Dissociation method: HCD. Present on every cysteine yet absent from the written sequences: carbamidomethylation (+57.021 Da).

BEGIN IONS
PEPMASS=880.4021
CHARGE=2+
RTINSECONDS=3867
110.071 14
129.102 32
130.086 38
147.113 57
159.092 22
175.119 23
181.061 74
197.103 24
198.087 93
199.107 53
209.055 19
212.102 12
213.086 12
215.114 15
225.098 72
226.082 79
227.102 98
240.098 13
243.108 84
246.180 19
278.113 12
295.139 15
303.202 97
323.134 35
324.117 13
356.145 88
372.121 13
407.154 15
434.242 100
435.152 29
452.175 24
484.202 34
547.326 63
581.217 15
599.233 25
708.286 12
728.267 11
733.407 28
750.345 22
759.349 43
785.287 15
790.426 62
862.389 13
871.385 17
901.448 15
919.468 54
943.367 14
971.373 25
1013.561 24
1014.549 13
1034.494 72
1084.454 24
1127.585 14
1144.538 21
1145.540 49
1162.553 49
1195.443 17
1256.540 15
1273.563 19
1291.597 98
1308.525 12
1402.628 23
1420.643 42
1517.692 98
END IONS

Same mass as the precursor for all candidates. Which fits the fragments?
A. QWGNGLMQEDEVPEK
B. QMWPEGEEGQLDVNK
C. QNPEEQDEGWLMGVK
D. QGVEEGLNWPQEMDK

It's C: QNPEEQDEGWLMGVK.

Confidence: almost certain
Marked peaks: y4 434.24 | PE internal 227.10 | y11 1291.60 | y13 1517.69 | y3 303.20 | PEE internal 356.15 | b2 243.11 | b2-17 226.08 | y9 1034.49 | b2-18 225.10 | y5 547.33 | y7 790.43 | y1 147.11 | y8 919.47 | PE-28 internal 199.11 | y10 1162.55 | y13^2+ 759.35 | y12 1420.64 | y1-17 130.09 | b3-17 323.13 | PEEQ internal 484.20 | y1-18 129.10 | y6 733.41 | PEEQD internal 599.23 | b4-17 452.18 | y12-18 1402.63 | immonium W 159.09 | y13-18^2+ 750.35 | y10-18 1144.54 | y2 246.18 | b5-17 581.22 | a2 215.11 | NP internal 212.10 | PEEQDE internal 728.27